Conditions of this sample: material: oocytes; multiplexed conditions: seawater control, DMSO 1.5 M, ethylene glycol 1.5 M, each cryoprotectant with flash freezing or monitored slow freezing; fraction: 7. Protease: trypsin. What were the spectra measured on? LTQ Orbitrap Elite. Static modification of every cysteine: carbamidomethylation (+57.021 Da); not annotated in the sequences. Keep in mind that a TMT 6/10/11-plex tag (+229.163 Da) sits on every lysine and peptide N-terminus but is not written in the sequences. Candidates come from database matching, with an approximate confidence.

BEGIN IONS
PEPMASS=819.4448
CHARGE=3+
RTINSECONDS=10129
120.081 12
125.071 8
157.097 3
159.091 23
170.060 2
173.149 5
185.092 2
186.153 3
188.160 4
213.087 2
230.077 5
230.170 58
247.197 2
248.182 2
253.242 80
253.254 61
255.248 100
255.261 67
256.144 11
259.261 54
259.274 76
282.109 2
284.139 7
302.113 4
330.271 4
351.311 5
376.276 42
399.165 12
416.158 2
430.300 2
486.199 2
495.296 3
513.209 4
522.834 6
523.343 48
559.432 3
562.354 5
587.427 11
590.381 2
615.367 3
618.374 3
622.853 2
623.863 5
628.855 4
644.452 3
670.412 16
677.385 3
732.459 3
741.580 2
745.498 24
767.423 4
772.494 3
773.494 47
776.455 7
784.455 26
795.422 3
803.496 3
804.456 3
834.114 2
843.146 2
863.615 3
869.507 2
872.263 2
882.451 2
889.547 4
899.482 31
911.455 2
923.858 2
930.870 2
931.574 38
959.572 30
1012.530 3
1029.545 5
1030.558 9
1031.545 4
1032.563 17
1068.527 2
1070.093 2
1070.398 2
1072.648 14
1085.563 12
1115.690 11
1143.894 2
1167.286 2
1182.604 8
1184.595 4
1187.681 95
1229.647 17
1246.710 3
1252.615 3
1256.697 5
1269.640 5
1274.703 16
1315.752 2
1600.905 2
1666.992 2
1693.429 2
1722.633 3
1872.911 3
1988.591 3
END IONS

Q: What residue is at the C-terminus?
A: That is lysine (K).

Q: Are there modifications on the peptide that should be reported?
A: No, none to report.

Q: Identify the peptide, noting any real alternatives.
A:
#1 KGEWLDSPWDNFFK (99%)

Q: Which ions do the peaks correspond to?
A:
1187.681: b6
230.170: tag ion
523.343: y2
773.494: b3
376.276: y1
931.574: a4
899.482: y5
959.572: b4
784.455: y4
745.498: a3
159.091: Imm-W
670.412: y3
1274.703: b7
1072.648: b5
120.081: Imm-F
399.165: int PWD
1085.563: y6
587.427: b1
1182.604: y7
1269.640: y8
1256.697: b7-H2O
513.209: int PWDN
628.855: b7-H2O(2+)
767.423: y4-NH3
559.432: a1
644.452: b2
1252.615: y8-NH3
1246.710: a7
677.385: b8-H2O(2+)
882.451: y5-NH3
486.199: int DSPW
1068.527: y6-NH3
416.158: int WDN

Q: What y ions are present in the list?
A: y1, y2, y3, y4, y5, y6, y7 and y8.

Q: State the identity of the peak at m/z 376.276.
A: m/z 376.276 = y1; the last residue (K), charge 1+.

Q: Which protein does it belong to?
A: 2-oxoglutarate dehydrogenase, mitochondrial (MGAL_10B090584, A0A8B6D0A9), residues 553 to 566.

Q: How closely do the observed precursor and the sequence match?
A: The calculated m/z equals 819.4454; accordingly, the error equals -0.8 ppm.